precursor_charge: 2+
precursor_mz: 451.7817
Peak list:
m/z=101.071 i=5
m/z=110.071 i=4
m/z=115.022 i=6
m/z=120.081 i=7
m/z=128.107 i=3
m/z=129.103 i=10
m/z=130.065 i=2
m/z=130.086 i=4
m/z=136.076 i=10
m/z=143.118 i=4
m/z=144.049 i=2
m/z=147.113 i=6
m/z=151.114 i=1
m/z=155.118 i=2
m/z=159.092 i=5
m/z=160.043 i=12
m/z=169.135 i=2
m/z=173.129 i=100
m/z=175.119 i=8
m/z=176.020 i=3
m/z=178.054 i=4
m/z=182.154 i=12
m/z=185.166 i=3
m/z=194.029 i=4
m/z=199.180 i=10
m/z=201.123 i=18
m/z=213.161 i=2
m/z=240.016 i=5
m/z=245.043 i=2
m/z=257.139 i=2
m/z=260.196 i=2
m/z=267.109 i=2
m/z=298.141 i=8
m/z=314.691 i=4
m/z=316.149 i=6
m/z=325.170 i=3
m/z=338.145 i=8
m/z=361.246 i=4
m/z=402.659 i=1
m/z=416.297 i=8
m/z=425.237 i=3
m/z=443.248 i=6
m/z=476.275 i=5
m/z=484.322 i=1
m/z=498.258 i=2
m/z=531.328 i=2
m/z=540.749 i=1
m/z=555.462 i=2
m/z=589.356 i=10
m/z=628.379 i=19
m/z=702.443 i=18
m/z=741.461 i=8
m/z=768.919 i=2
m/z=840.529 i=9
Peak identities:
147.113: y1 +K
260.196: y2 +I
361.246: y3 +T
476.275: y4 +D
589.356: y5 +L
702.443: y6 +L
201.123: b2 +SL
129.103: y1-18
130.086: y1-17
173.129: a2
443.248: LLDT internal
Peptide candidates: {"SLLLDTIK": "70%", "LSLLESLK": "25%"}

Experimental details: enzyme=trypsin. MS/MS acquired on Orbitrap Fusion. Charge deconvolution was applied to those fragments whose charge was readable.